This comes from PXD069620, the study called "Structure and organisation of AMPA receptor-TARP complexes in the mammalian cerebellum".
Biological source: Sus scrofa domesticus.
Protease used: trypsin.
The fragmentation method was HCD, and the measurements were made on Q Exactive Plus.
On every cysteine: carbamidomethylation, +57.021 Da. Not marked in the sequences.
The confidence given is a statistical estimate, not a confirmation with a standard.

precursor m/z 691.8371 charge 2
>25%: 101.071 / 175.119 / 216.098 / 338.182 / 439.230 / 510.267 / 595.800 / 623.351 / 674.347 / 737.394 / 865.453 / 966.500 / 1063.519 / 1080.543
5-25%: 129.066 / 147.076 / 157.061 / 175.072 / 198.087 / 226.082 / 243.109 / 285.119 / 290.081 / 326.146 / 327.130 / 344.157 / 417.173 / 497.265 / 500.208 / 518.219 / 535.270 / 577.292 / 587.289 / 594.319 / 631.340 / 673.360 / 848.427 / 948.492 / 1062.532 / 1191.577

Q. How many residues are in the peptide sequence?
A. It has 12 residues.

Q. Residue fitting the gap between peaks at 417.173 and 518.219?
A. The separation is 101.046, consistent with threonine (T) at residue mass 101.048.

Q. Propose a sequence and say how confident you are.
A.
- SSQNTQNLATYR - almost certain, 99%

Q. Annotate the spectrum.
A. 175.12 y1; 338.18 y2; 439.23 y3; 510.27 y4; 623.35 y5; 737.39 y6; 865.45 y7; 966.50 y8; 1080.54 y9; 175.07 b2; 417.17 b4; 518.22 b5; 848.43 y7-NH3; 948.49 y8-H2O; 1062.53 y9-H2O; 1063.52 y9-NH3; 1191.58 y10-NH3; 595.80 y10-H2O++; 157.06 b2-H2O; 285.12 b3-H2O; 500.21 b5-H2O; 147.08 a2; 198.09 internal-SQ-H2O; 216.10 internal-SQ; 243.11 internal-QN; 326.15 internal-QNT-H2O; 344.16 internal-QNT; 101.07 imm. Q